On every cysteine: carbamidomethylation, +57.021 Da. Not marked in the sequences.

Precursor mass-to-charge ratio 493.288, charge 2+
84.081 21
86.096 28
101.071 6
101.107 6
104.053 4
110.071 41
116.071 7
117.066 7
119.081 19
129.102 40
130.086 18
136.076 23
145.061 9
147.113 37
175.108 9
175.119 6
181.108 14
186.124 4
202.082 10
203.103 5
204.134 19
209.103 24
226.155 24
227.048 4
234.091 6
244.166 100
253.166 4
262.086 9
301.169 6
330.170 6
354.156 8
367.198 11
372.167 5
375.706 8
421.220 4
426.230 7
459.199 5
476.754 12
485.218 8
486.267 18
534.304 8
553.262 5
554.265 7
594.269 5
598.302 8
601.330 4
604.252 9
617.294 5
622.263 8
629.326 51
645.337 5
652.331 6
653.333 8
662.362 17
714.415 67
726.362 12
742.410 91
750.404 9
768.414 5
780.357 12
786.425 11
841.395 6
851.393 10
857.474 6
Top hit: LRSEE(me)LPK, probability 85%; else LRSE(me)ELPK, probability 5%
The peaks do not settle the modification site.
Formula: C43H76N12O14
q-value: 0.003
Precursor neutral mass: 984.561 Da
Residues the ladder does not order: L1-E4
What each peak is (best match): 84.081: immonium K-NH3; 86.096: immonium L/I; 101.107: immonium K; 129.102: y1-H2O; 130.086: y1-NH3; 147.113: y1; 226.155: y2-H2O; 244.166: y2; 253.166: b2-NH3; 486.267: b4; 601.330: a5; 629.326: b5; 714.415: a6; 742.410: b6

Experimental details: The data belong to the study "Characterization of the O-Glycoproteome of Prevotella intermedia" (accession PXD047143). Species of origin: Prevotella intermedia ATCC 25611 = DSM 20706. Experimental condition: strain: ATCC 25611. Proteolytic enzyme: trypsin. Spectra were acquired on Orbitrap Fusion Lumos.